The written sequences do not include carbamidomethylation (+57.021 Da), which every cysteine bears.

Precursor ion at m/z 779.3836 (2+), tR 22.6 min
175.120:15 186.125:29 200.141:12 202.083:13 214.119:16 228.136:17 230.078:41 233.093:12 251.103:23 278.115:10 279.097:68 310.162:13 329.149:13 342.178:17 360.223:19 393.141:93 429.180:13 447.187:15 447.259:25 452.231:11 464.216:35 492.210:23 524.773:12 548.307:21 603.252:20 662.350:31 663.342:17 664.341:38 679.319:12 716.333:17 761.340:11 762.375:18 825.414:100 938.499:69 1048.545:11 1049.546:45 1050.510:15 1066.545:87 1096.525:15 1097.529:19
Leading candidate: YDNVQIYNTSNVK (prob. 99%)
Modifications: none
Chemical formula: C68H104N18O24
Precursor mass error: +3.6 ppm
Explained intensity: 79%
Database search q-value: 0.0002
Neutral mass: 1556.753 Da
Ion assignments: y3 = 360.223; y4 = 447.259; y5 = 548.307; y6 = 662.350; y7 = 825.414; y8 = 938.499; y9 = 1066.545; b2 = 279.097; b3 = 393.141; b4 = 492.210; y9-H2O = 1048.545; y9-NH3 = 1049.546; y9-H2O 2+ = 524.773; b5-NH3 = 603.252; b6-NH3 = 716.333; a2 = 251.103; a4 = 464.216; internal-NV-CO = 186.125; internal-VQ-CO = 200.141; internal-SN = 202.083; internal-NV = 214.119; internal-VQ = 228.136; internal-DN = 230.078; internal-YN = 278.115; internal-DNV = 329.149; internal-NVQ = 342.178

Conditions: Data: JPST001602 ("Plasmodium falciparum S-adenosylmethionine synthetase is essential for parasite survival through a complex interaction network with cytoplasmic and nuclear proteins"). Experimental condition: organism: Plasmodium falciparum; strain: NF54; extract: streptavidin pull-down of biotinylated proteins; method: nanoLC-MS/MS Orbitrap Exploris 480 DDA positive mode. The peptides result from digestion with trypsin. Fragmentation technique: HCD.